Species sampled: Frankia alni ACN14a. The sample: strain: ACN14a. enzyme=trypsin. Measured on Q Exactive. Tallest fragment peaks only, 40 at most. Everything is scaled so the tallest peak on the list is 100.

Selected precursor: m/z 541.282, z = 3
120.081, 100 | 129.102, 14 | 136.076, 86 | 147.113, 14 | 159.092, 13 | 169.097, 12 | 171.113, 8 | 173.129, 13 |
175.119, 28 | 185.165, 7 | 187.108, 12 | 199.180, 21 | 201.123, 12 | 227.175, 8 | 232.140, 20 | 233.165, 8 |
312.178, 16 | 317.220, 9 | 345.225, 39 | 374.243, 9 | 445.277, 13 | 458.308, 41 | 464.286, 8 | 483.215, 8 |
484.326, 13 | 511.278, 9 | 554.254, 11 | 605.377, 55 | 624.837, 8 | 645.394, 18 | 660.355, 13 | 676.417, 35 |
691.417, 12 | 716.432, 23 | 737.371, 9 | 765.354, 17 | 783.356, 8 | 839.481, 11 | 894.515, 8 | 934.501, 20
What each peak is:
175.119	y1
232.140	y2
345.225	y3
458.308	y4
605.377	y5
676.417	y6
839.481	y7
169.097	b2
483.215	b5
554.254	b6
783.356	b9
765.354	b9-H2O
171.113	int. LG
199.180	int. LL-CO
227.175	int. LL
120.081	F immonium
136.076	Y immonium
Candidate peptides:
* APAENAAGTYAFLLGR	0.99
Modified residues: none | Chemical formula: C73H112N20O22 | Monoisotopic mass: 1620.8260 Da | Share of listed intensity explained: 64% | Bond coverage: 10 of 15 | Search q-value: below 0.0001 | Protein match: YbjN domain-containing protein (FRAAL0949, Q0RS50) | Protein's organism: Frankia alni | Precursor neutral mass: 1620.824 Da
Looks chimeric with: QTAMTAVTVASLAGGLK (3+), giving y1 147.113, y3 317.220, y4 374.243, y5 445.277, y7 645.394, y8 716.432